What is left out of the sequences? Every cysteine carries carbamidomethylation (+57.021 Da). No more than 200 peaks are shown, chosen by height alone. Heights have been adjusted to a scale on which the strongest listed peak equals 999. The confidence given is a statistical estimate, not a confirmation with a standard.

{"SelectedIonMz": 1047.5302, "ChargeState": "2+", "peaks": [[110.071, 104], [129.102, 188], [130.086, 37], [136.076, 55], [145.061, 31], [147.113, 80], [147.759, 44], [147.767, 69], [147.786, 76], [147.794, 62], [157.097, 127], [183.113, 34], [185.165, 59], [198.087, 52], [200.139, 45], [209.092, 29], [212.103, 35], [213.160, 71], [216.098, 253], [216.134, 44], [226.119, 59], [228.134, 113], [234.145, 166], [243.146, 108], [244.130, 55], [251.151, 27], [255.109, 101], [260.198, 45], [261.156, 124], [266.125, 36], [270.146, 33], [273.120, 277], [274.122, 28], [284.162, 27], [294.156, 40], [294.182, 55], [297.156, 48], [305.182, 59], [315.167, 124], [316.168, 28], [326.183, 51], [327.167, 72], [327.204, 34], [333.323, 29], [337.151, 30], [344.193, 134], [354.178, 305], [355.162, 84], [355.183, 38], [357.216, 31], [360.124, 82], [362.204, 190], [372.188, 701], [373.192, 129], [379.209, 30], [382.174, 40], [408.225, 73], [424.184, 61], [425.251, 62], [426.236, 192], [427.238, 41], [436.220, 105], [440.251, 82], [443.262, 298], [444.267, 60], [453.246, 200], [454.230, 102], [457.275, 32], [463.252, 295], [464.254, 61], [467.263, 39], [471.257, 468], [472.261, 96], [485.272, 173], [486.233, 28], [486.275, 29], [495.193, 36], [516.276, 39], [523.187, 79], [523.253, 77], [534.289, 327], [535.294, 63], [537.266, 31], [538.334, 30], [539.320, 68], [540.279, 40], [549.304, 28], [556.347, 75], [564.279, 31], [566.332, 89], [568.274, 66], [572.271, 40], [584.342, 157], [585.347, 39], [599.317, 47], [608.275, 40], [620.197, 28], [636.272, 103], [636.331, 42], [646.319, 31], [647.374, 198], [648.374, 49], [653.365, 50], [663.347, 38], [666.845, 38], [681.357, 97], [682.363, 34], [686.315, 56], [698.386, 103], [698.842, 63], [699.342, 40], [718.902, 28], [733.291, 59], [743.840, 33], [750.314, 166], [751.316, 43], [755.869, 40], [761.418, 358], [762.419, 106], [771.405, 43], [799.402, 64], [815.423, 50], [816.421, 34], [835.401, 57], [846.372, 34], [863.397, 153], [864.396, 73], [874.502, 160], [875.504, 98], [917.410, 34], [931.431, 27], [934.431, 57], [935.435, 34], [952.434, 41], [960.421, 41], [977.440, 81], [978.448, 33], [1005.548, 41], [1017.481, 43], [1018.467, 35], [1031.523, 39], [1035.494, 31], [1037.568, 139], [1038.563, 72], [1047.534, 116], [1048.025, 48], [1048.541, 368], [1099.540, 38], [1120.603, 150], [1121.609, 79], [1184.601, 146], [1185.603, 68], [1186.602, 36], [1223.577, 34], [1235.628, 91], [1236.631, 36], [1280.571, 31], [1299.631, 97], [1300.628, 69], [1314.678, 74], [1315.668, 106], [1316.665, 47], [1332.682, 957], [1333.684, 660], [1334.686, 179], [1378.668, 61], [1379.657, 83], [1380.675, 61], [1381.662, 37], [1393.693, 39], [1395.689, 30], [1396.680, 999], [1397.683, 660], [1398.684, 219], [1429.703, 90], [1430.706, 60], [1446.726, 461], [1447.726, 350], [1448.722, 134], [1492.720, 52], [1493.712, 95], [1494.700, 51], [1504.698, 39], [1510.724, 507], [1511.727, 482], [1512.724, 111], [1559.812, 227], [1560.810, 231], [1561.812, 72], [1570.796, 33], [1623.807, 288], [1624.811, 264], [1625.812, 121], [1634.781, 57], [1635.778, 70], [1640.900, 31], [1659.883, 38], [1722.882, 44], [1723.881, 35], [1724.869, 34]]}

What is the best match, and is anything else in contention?
#1 VGSQVINPDM[Oxidation]YLNLATGASK: 99%

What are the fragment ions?
1396.68 y13+, 1332.68 y13-CH4SO+, 372.19 b4+, 1397.68 y13+ isotope, 1333.68 y13-CH4SO+ isotope, 1510.72 y14+, 1511.73 y14+ isotope, 471.26 b5+, 1446.73 y14-CH4SO+, 761.42 y8+, 1447.73 y14-CH4SO+ isotope, 534.29 y6+, 354.18 b4-H2O+, 443.26 a5+, 463.25 y5+, 1623.81 y15+, 273.12 internal GSQ, 1624.81 y15+ isotope, 216.10 internal SQ, 1560.81 y15-CH4SO+ isotope, 1559.81 y15-CH4SO+, 1398.68 y13+ 2nd isotope, 453.25 b5-H2O+, 647.37 y7+, 362.20 y4+, 129.10 a2+, 1334.69 y13-CH4SO+ 2nd isotope, 750.31 internal PDM[Oxidation]YLN, 234.15 y2+, 874.50 y9+, 584.34 b6+, 1120.60 y11-CH4SO+, 1184.60 y11+, 1037.57 y10+, 1448.72 y14-CH4SO+ 2nd isotope, 344.19 y4-H2O+, 373.19 b4+ isotope, 157.10 b2+, 315.17 internal SQV, 1625.81 y15+ 2nd isotope, 1047.53 precursor++, 228.13 internal QV, 1512.72 y14+ 2nd isotope, 762.42 y8+ isotope, 698.39 b7+, 636.27 internal PDM[Oxidation]YL, 454.23 b5-NH3+, 255.11 internal GSQ-H2O, 875.50 y9+ isotope, 1299.63 y12+, 681.36 b7-NH3+, 472.26 b5+ isotope, 1235.63 y12-CH4SO+, 566.33 b6-H2O+, 355.16 b4-NH3+, 1379.66 y13-NH3+, 360.12 internal PDM[Oxidation], 147.11 y1+, 523.19 internal PDM[Oxidation]Y, 1121.61 y11-CH4SO+ isotope, 556.35 a6+, 1561.81 y15-CH4SO+ 2nd isotope, 1038.56 y10+ isotope, 213.16 internal VI, 1300.63 y12+ isotope, 1185.60 y11+ isotope, 535.29 y6+ isotope, 698.84 y13++, 464.25 y5+ isotope, 1378.67 y13-H2O+, 1380.68 y13-NH3+ isotope, 424.18 internal M[Oxidation]YL, 444.27 a5+ isotope, 185.17 internal VI-CO, 226.12 b3-H2O+, 305.18 y3+, 244.13 b3+, 136.08 immonium Y, 198.09 internal SQ-H2O, 1492.72 y14-H2O+, 648.37 y7+ isotope, 1048.03 precursor++ isotope, 297.16 internal SQV-H2O, 200.14 internal QV-CO, 1722.88 y16+, 216.13 a3+, 751.32 internal PDM[Oxidation]YLN isotope, 755.87 y14++, 699.34 y13++ isotope, 585.35 b6+ isotope, 516.28 y6-H2O+, 355.18 b4-H2O+ isotope, 666.85 y13-CH4SO++, 1381.66 y13-NH3+ 2nd isotope, 130.09 y1-NH3+, 1236.63 y12-CH4SO+ isotope, 1186.60 y11+ 2nd isotope, 1723.88 y16+ isotope, 212.10 internal NP, 1724.87 y16+ 2nd isotope, 682.36 b7-NH3+ isotope, 327.20 internal VIN, 145.06 internal GS, 316.17 internal SQV isotope, 274.12 internal GSQ isotope

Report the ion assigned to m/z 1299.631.
For m/z 1299.631, the assignment is y12+: the last 12 residues (DMYLNLATGASK), charge 1+.